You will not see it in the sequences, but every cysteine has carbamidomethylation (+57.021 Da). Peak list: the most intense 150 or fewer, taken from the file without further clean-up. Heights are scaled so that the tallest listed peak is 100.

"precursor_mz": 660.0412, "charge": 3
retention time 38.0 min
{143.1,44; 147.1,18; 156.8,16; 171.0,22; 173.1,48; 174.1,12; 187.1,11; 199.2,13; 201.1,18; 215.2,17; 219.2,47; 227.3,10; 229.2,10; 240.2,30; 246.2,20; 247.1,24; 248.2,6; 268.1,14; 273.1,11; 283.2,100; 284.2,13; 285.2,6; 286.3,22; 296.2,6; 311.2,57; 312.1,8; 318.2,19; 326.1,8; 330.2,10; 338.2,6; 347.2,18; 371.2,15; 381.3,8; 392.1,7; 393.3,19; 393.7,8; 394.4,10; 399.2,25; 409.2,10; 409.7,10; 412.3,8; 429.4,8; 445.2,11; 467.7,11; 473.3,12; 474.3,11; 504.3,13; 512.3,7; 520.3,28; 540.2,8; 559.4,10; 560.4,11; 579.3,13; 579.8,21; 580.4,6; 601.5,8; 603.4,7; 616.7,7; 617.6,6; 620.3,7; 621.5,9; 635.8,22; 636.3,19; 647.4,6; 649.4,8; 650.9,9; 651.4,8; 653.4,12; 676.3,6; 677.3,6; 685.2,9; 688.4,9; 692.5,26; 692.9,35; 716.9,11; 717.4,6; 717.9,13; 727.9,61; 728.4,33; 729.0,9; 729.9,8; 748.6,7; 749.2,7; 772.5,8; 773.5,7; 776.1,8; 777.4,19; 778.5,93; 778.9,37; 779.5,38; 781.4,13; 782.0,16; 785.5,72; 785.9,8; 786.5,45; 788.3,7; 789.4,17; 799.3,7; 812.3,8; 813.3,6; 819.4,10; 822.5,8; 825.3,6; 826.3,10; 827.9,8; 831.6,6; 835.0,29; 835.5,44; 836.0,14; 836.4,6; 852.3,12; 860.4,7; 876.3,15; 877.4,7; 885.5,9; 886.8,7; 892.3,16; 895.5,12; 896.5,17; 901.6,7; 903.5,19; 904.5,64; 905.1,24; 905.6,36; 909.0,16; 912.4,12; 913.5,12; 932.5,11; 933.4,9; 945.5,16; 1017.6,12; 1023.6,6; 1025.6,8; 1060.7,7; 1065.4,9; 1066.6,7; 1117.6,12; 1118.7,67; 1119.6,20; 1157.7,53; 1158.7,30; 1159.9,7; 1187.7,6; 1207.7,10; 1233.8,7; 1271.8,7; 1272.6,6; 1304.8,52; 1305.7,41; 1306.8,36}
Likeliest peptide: AVFVEKPFFQPEVITVK
Confidence: 99%
Modifications: none | Calculated mass: 1977.0975 Da | Explained intensity: 18% | Bonds covered: 13 of 16 | Species: Nitrosopumilus maritimus | Measured neutral mass: 1977.102 Da | Order taken from the database: A1-V2, F9-Q10, V13-I14
Ions assigned: 785.5 y7 | 904.5 y15^2+ | 1304.8 y11 | 143.1 a2 | 1305.7 y11 M+1 | 399.2 b4-18 | 171.0 b2 | 246.2 y2 | 318.2 b3 | 347.2 y3 | 147.1 y1 | 781.4 y13^2+ | 716.9 y12^2+ | 330.2 y3-17 | 229.2 y2-17 | 1207.7 y10 | 559.4 y5 | 688.4 y6 | 1060.7 y9

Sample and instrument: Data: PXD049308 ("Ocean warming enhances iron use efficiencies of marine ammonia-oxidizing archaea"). This one is from Nitrosopumilus maritimus SCM1. Conditions of this sample: strain: SCM1; material: whole cells; medium: trace metal clean medium with 1 mM ammonia. Protease used: trypsin. Spectra were acquired on Orbitrap Fusion. Fragments were measured at unit resolution, so match them within 0.5 m/z.